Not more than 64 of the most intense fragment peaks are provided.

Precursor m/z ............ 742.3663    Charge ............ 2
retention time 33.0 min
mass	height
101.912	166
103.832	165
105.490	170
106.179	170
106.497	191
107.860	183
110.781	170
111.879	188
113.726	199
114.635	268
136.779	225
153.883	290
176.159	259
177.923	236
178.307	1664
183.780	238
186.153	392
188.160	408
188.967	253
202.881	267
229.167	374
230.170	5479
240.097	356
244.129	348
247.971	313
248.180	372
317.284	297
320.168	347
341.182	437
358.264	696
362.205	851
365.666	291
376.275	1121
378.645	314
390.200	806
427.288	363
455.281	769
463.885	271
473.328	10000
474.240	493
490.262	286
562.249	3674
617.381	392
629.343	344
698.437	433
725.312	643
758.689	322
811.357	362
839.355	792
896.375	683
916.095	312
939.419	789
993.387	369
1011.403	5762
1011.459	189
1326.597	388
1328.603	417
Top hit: [TMT6plex]-C[Carbamidomethyl]GDYNGDPK[TMT6plex] [99%]
PTMs: a TMT 6/10/11-plex tag on the N-terminus, carbamidomethylation on C1 and a TMT 6/10/11-plex tag on K9; Elemental formula: C57[13C]8H100N14[15N]2O21S; Theoretical neutral mass: 1482.7179 Da; Matched intensity: 67%; Backbone bonds with an ion: 7 of 8; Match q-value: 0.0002; Organism: Mus musculus; Termini: one end was not made by the enzyme; Stretches of unproven order: G2-D3
Assignments:
cleaved tag	230.170
y1-H2O	358.264
a1	362.205
y1	376.275
b1	390.200
y2	473.328
b3	562.249
b4	725.312
a5	811.357
b5	839.355
b6	896.375
b7-H2O	993.387
b7	1011.403

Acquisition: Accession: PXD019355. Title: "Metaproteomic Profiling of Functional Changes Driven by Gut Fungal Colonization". Species sampled: Mus musculus. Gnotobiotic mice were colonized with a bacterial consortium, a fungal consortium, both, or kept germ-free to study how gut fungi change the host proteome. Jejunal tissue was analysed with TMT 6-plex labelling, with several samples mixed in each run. Jejunal tissue lysed by bead-beating, trypsin digested, TMT 6-plex labelled, C18 nanoLC 120 min gradient, Orbitrap Fusion Lumos with MS2 and MS3 (SPS) acquisition. Recorded for this sample: material: jejunal tissue. The protease here was trypsin. Fragmentation by HCD; spectra measured on Orbitrap Fusion Lumos.